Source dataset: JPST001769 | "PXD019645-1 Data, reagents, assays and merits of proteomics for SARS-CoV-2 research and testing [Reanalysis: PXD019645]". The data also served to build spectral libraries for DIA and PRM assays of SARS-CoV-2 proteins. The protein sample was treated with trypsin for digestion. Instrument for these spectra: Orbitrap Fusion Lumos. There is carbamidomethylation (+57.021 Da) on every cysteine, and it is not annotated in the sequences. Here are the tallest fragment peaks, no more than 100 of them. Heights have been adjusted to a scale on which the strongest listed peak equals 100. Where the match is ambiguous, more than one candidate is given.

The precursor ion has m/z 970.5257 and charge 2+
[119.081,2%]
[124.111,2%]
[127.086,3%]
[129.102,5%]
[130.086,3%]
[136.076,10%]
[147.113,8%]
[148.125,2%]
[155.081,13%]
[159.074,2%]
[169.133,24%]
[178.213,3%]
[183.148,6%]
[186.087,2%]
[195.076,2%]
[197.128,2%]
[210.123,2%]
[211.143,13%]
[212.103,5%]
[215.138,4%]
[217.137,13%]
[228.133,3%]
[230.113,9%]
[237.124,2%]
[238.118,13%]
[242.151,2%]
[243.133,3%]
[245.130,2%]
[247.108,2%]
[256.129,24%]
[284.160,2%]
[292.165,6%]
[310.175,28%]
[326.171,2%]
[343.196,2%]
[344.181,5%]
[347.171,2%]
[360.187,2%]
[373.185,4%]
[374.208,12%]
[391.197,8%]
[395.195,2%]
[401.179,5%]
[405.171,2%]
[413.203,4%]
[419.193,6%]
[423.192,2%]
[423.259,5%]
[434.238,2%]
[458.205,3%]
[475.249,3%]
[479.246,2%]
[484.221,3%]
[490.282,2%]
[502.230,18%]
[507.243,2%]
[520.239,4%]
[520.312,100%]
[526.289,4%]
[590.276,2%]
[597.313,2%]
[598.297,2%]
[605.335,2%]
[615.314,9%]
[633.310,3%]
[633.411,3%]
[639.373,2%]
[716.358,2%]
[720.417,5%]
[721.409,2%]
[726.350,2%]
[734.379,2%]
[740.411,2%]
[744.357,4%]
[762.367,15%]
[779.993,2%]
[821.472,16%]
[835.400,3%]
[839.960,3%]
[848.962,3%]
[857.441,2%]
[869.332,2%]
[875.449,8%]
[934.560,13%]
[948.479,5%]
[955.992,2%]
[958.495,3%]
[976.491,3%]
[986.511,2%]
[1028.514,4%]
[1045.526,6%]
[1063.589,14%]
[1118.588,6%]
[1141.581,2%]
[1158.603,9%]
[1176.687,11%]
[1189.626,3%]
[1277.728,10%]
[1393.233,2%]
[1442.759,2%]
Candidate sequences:
#1 LMPGTYTLEITSIPLYK [99%]
Share of listed intensity explained: 52%
Cleavages seen: 11 of 16
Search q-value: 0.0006
Measured neutral mass: 1939.037 Da
Peak assignments:
129.102 → y1-H2O
130.086 → y1-NH3
136.076 → Y immonium
147.113 → y1
217.137 → a2
238.118 → internal-PGT-H2O
245.130 → b2
256.129 → internal-PGT
292.165 → y2-H2O
310.175 → y2
326.171 → internal-TLE-H2O
344.181 → internal-TLE
374.208 → internal-PLY
419.193 → internal-PGTY
423.259 → y3
479.246 → internal-TYTL
507.243 → internal-YTLE
520.239 → internal-PGTYT
520.312 → y4
639.373 → y11^2+
720.417 → y6
821.472 → y7
839.960 → y15-NH3^2+
934.560 → y8
1063.589 → y9
1176.687 → y10
1277.728 → y11